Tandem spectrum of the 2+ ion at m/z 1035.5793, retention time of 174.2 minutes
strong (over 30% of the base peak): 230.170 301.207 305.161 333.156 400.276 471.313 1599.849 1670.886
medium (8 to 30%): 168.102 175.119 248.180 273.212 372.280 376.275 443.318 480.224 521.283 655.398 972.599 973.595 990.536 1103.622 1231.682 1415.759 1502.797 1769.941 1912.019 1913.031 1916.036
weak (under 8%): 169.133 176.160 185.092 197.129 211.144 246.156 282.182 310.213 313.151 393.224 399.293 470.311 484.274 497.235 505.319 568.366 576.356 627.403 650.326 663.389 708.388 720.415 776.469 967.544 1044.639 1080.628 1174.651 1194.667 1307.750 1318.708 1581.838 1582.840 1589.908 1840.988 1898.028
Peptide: (tmt)-AVAPSPSGAIGGLLEQFAR, probability 99%
Chemical formula: C90[13C]4H153N24[15N]O27
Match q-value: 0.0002
Precursor neutral mass: 2069.144 Da
Residues whose order the peaks leave open: none
Identified fragments: 400.28 -> b2, 1599.85 -> y16, 301.21 -> b1, 471.31 -> b3, 230.17 -> tag ion, 1670.89 -> y17, 372.28 -> a2, 273.21 -> a1, 1415.76 -> y14, 521.28 -> y4, 990.54 -> y9, 1769.94 -> y18, 655.40 -> b5, 175.12 -> y1, 443.32 -> a3, 1231.68 -> y12, 1103.62 -> y10, 1502.80 -> y15, 1307.75 -> b13, 627.40 -> a5, 1582.84 -> y16-H2O M+1, 1318.71 -> y13, 1581.84 -> y16-H2O, 393.22 -> y3, 708.39 -> y14 2+, 1194.67 -> b12, 967.54 -> b9, 650.33 -> y5, 484.27 -> int LLEQ, 313.15 -> int PSGA, 1174.65 -> y11, 1080.63 -> b10, 185.09 -> int PS, 497.24 -> int PSPSGA, 246.16 -> y2, 568.37 -> b4

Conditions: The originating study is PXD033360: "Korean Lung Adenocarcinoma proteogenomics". The sample was obtained from Homo sapiens. Experimental condition: material: lung tissue; clinical group: never-smoker lung adenocarcinoma without EGFR or ALK alteration; extract: tryptic peptides, high-pH reversed-phase fraction, global proteome; fraction: 16. Protease: trypsin. Run on Q Exactive, fragmented with HCD.